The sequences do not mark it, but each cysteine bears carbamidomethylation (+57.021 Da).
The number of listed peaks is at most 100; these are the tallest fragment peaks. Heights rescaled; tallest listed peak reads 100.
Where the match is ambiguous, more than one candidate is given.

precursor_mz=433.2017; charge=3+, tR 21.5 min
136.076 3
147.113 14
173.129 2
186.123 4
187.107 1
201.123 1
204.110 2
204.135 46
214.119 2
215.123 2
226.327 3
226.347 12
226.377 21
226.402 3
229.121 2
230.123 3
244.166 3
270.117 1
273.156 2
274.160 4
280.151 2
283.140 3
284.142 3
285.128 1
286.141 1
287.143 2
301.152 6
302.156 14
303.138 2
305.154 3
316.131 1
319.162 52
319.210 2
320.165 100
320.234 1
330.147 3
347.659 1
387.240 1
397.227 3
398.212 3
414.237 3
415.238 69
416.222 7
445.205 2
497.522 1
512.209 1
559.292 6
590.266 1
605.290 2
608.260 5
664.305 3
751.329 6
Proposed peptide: KGSGDYMPMSPK (confidence 0.90)
Error: -0.7 ppm
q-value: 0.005
Protein match: Insulin receptor substrate 1 (IRS1, P35568)
Protein's organism: Homo sapiens
Neutral mass: 1296.583 Da
Ion assignments: 136.076: imm Y, 147.113: y1+, 186.123: b2+, 244.166: y2+, 273.156: b3+, 280.151: y5++, 445.205: b5+, 559.292: y5+, 608.260: b6+

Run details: Derived from Homo sapiens. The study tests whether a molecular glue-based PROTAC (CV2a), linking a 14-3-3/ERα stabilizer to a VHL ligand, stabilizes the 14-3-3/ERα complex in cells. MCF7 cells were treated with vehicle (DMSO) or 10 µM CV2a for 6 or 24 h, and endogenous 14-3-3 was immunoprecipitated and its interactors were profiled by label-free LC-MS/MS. Recorded for this sample: strain: MCF7; material: cells; extract: pan-14-3-3 immunoprecipitation. The peptides result from digestion with trypsin. Recorded with HCD fragmentation (instrument: Orbitrap Exploris 480).